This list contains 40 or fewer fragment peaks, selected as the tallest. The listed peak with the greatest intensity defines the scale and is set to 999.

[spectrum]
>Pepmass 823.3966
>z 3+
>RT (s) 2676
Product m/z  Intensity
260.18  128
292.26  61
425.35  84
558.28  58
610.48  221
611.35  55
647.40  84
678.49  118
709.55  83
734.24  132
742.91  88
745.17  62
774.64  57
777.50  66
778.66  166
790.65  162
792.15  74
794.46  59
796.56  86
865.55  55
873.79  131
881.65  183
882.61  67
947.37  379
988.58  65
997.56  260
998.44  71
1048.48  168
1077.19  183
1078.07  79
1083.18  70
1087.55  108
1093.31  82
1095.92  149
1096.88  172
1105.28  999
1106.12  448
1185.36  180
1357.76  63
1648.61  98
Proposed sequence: VC(cam)GGTTFVYQSSSNVATVK(cam)YSR, probability 85%
PTMs: carbamidomethylation on C2 and carbamidomethylation on K19; Molecular formula: C106H166N30O36S; Calculated mass: 2467.1802 Da; Precursor mass error: -4.9 ppm; Intensity explained: 59%; Observed mass: 2467.168 Da; Order not fixed by the main ion series: V8-Q10, S11-N14, A16-T17, Y20-R22
Fragment annotation: 260.18 -> b2, 425.35 -> y3, 558.28 -> b6-H2O, 610.48 -> y4, 611.35 -> y4 iso1, 678.49 -> y12^2, 709.55 -> y5, 745.17 -> b14^2, 790.65 -> y21^3, 873.79 -> y15^2, 881.65 -> y7, 882.61 -> y7 iso1, 947.37 -> y16^2, 988.58 -> y17-H2O^2, 997.56 -> y17^2, 1048.48 -> y18^2, 1105.28 -> y20^2, 1185.36 -> y21^2, 1357.76 -> b13-NH3

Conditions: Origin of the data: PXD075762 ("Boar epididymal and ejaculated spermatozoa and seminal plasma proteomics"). In terms of species, the sample is from Sus scrofa domesticus. Experimental condition: strain: Pietrain; material: ejaculated spermatozoa; health: mature fertile; fraction: gel band 16; extract: SDS extraction, SDS-PAGE in-gel tryptic digest. Protease for the digest: trypsin. Note that the data were acquired on LTQ Orbitrap Velos with CID fragmentation. Fragment masses are of low resolution, good to about 0.5 m/z.